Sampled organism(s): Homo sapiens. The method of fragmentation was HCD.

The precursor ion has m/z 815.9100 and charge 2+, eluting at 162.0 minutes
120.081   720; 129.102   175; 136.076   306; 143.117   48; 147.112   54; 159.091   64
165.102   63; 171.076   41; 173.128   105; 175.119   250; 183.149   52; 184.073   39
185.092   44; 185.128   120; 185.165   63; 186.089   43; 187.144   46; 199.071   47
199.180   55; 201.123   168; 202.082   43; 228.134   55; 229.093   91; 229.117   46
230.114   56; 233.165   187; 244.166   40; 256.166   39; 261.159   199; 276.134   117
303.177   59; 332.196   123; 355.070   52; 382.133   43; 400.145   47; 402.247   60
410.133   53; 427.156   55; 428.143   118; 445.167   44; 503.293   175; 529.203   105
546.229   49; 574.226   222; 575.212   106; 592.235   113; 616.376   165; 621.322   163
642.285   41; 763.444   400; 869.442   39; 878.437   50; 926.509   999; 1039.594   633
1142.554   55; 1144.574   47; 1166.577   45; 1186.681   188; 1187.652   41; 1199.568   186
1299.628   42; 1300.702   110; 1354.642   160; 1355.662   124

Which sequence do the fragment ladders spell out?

The neutral mass of the precursor (m/z 815.9100, 2+) is 1629.805 Da.

y ions read from the C-terminal end; the starting point is water plus a proton (19.018):
y1 175.119: +156.101 = R
y2 303.177: +128.058 = Q
y3 402.247: +99.070 = V
y4 503.293: +101.046 = T
y5 616.376: +113.083 = L/I
y6 763.444: +147.068 = F
y7 926.509: +163.065 = Y
y8 1039.594: +113.085 = L/I
y10 1300.702: +261.108 = a gap that could be F + N
From the last y ion to the intact peptide (MH+): 330.11 = an unassigned stretch

Beginning at a proton (1.007), read the b ions from the N-terminus:
b? 445.167: +444.160 = an unassigned stretch
b? 592.235: +147.068 = F

b 445.167 plus y 1300.702 differs from the neutral mass plus two protons by 114.05 = N

Reading, N- to C-terminus: [330.11]NFLYFLTVQR (unresolved stretches are given as masses). Each L may be isoleucine.

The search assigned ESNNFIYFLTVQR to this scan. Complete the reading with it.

Gap 330.11 -> ESN (330.118)
Its calculated mass is 1629.815 Da, and the precursor gives 1629.805.

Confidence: 90%
Matched peaks: {"imm(F)": 120.08, "imm(Y)": 136.08, "TV-CO internal": 173.13, "y1": 175.12, "SN-H2O internal": 184.07, "b2-H2O": 199.07, "TV internal": 201.12, "SN internal": 202.08, "VQ internal": 228.13, "NN internal": 229.09, "FI-CO internal": 233.17, "FI internal": 261.16, "y2": 303.18, "y3": 402.25, "b4-H2O": 427.16, "b4-NH3": 428.14, "b4": 445.17, "y4": 503.29, "b5-H2O": 574.23, "b5-NH3": 575.21, "b5": 592.24, "y5": 616.38, "y6": 763.44, "y7": 926.51, "y8": 1039.59, "y10": 1300.70}